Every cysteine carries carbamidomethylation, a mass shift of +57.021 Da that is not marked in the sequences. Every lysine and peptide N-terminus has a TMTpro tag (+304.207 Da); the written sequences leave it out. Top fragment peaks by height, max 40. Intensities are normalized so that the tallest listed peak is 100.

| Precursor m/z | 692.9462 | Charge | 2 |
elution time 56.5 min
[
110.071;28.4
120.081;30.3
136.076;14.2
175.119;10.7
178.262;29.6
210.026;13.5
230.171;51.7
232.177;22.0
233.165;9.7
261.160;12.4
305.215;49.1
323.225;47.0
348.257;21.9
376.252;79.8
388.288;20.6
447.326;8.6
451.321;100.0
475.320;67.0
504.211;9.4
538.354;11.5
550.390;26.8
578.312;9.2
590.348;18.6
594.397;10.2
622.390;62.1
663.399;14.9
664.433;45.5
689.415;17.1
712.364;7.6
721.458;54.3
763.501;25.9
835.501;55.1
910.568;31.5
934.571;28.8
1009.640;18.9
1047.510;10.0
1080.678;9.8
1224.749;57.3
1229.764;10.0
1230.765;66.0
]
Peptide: AVFVNVK - 0.99
Modified residues: only the fixed ones; Formula: C53[13C]14H111N11[15N]4O15; Share of listed intensity explained: 59%; Backbone bonds with an ion: 6 of 6; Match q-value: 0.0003; Protein match: Titin (Ttn, A2ASS6); Precursor neutral mass: 1383.878 Da
Annotated peaks:
y1: 451.32
y2: 550.39
y3: 664.43
y4: 763.50
y5: 910.57
y6: 1009.64
b1: 376.25
b2: 475.32
b3: 622.39
b4: 721.46
b5: 835.50
b6: 934.57
a1: 348.26
a2: 447.33
a3: 594.40
immonium F: 120.08
cleaved tag: 305.22

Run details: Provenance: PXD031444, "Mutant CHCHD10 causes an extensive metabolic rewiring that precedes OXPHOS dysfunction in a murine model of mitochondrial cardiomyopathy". In terms of species, the sample is from Mus musculus. Sample details: material: heart. Enzyme used for proteolysis: trypsin. The mass spectrometer used was Orbitrap Fusion Lumos, with HCD as the fragmentation method.